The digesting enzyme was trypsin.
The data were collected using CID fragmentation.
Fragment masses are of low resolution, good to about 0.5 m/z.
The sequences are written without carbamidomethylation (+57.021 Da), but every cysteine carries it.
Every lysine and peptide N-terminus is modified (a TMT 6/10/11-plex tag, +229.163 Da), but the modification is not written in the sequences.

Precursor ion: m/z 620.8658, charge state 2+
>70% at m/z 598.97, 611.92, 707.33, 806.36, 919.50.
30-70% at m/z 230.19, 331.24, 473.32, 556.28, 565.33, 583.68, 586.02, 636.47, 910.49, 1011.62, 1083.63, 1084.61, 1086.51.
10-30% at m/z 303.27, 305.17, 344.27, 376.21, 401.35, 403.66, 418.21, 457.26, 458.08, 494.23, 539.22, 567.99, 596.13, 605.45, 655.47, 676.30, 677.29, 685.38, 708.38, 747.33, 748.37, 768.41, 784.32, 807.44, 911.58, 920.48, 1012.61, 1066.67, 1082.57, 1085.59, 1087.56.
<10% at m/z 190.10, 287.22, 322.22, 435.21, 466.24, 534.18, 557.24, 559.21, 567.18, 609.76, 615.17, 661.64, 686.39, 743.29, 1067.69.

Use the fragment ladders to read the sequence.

For precursor m/z 620.8658 and charge 2+: neutral mass 1239.717 Da.

Start at 19.018 (water plus a proton) and follow the y series from the C-terminus:
y2 322.22: +303.20 = a gap (could be F + R, or M(+15.99) + R, in either order)
y3 435.21: +112.99 = L/I
y4 534.18: +98.97 = V
y5 605.45: +71.27 = A
y6 676.30: +70.85 = A
y7 747.33: +71.03 = A
y8 910.49: +163.16 = Y
MH+ - last y ion: 330.23 = T with the terminal +229.16

From a start of one proton (1.007), the b ions read from the N-terminal end:
b1 331.24: +330.23 = T with the terminal +229.16
b2 494.23: +162.99 = Y
b3 565.33: +71.10 = A
b4 636.47: +71.14 = A
b5 707.33: +70.86 = A
b6 806.36: +99.03 = V
b7 919.50: +113.14 = L/I
b8 1066.67: +147.17 = F
End of the b ladder to MH+ - H2O: 156.04 = R

Peptide: TYAAAVLFR | calculated mass: 1239.718 Da. The masses do not tell L from I, so that choice is not read from the ladders.

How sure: 99%
Explained peaks: a1+ or y5++ (303.27), y2-NH3+ (305.17), y2+ (322.22), b1+ (331.24), y3-NH3+ (418.21), y3+ (435.21), a2+ (466.24), b2+ (494.23), y4+ (534.18), b3+ (565.33), y5+ (605.45), parent-H2O++ (611.92), b4+ (636.47), y6+ (676.30), y6+ 13C (677.29), b5+ (707.33), b5+ 13C (708.38), y7+ (747.33), y7+ 13C (748.37), b6+ (806.36), b6+ 13C (807.44), y8+ (910.49), y8+ 13C (911.58), b7+ (919.50), b7+ 13C (920.48), b8+ (1066.67), b8+ 13C (1067.69)